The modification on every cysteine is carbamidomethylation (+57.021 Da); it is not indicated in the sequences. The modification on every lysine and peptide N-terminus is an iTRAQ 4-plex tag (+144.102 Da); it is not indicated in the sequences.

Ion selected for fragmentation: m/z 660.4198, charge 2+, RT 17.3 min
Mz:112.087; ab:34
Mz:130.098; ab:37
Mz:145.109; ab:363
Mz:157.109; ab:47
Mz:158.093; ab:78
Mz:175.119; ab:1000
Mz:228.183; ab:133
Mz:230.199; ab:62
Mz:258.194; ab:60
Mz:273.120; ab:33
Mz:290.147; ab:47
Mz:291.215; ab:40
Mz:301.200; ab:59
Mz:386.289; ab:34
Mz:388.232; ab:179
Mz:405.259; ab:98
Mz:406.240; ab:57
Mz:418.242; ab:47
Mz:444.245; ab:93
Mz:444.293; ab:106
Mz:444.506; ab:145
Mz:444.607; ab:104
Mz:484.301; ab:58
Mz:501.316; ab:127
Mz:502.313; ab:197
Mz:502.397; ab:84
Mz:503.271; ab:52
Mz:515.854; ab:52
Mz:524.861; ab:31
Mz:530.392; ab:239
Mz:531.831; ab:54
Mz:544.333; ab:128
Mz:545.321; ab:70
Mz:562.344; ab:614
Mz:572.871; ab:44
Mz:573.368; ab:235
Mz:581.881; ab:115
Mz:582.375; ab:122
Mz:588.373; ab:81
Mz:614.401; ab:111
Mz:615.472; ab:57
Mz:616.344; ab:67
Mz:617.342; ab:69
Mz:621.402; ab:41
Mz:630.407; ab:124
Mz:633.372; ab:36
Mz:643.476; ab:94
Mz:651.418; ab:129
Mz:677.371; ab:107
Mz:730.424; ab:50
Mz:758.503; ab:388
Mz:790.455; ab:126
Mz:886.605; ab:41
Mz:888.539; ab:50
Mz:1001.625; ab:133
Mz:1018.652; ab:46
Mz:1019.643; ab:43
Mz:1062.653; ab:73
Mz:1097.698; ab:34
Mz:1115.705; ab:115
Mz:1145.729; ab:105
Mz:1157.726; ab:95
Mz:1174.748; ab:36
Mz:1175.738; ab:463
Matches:
* LKLDKDR, almost certain
Mods: only the fixed ones; Chemical formula: C50[13C]9H106N15[15N]3O15; Precursor mass error: -3.6 ppm; Matched intensity: 59%; Precursor neutral mass: 1318.825 Da
Fragment assignments:
175.119 y1
290.147 y2
562.344 y3
677.371 y4
790.455 y5
1062.653 y6
531.831 y6++
258.194 b1
530.392 b2
643.476 b3
758.503 b4
515.854 b5++
1145.729 b6
573.368 b6++
157.109 y1-H2O
158.093 y1-NH3
273.120 y2-NH3
544.333 y3-H2O
545.321 y3-NH3
230.199 a1
502.397 a2
651.418 prec-H2O++
386.289 internal KL
388.232 internal DK
501.316 internal KLD
616.344 internal LDKD
112.087 Imm-R-NH3
145.109 tag ion

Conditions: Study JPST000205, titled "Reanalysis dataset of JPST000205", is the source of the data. Sample species: Homo sapiens. The sample: strain: HCT116; material: cells; health: colorectal cancer; itraq mix: metastatic clone (116, 117) vs non-metastatic parent clone (114, 115). Digestion enzyme: trypsin. Data acquired on LTQ Orbitrap Velos.